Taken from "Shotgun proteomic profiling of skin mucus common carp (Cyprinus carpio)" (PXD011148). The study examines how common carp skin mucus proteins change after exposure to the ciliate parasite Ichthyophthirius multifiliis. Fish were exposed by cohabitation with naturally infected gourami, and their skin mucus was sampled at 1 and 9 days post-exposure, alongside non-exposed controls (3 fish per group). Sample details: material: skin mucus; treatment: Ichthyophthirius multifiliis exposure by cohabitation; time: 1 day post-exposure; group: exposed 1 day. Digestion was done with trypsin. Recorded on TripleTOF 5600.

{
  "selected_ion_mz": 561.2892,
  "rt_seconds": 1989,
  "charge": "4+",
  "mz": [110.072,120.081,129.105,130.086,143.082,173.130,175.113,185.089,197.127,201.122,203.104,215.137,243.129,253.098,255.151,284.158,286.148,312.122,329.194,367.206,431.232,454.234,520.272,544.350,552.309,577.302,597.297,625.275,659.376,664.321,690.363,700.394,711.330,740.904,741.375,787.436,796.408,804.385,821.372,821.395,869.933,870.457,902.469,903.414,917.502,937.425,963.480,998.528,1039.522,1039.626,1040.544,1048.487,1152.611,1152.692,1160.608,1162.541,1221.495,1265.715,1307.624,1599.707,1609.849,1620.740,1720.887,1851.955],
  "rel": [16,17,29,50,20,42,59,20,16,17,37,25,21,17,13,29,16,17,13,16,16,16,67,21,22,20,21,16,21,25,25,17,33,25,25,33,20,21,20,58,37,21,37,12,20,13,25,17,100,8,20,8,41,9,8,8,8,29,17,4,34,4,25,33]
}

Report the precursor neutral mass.
Using (m/z − 1.00728) × 4, the mass is 2241.128 Da.

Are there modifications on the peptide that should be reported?
None to report.

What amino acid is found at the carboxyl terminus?
R (arginine).

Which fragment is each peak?
544.350 = y4, 659.376 = y5, 787.436 = y6, 902.469 = y7, 1039.522 = y8, 520.272 = y8++, 1152.611 = y9, 1265.715 = y10, 690.363 = y11++, 740.904 = y12++, 1609.849 = y13, 869.933 = y14++, 1851.955 = y15, 203.104 = b2, 286.148 = y2-NH3, 796.408 = y13-H2O++, 1720.887 = y14-H2O, 185.089 = b2-H2O, 173.130 = internal SL-CO, 201.122 = internal SL, 110.072 = imm. H

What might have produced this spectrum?
TTTSLEETNLIHDQDKLQR
Est. probability: 0.99